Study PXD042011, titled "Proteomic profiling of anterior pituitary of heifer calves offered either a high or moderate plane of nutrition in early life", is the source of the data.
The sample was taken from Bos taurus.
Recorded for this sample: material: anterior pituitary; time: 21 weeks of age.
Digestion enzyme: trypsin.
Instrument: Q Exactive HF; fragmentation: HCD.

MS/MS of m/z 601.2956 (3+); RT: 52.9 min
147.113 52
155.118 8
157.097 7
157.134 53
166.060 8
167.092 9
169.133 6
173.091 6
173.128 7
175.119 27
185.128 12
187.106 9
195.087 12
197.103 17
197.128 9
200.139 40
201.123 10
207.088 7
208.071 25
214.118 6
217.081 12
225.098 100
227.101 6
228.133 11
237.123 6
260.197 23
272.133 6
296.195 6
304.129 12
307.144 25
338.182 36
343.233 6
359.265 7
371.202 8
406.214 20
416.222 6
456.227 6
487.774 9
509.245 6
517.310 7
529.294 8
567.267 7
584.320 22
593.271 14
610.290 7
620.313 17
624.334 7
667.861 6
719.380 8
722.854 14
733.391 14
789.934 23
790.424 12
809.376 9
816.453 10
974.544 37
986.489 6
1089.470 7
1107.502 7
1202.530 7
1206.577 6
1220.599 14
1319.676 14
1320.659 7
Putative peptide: AISEAKLEEYTGTMMK
Reliability: 90%
PTMs: none
Chemical formula: C77H128N18O27S2
Calculated mass: 1800.8638 Da
Fragment ions: 147.113: y1; 567.267: y5; 1089.470: y9; 1202.530: y10; 809.376: y14++; 185.128: b2; 593.271: y10-NH3++; 157.134: a2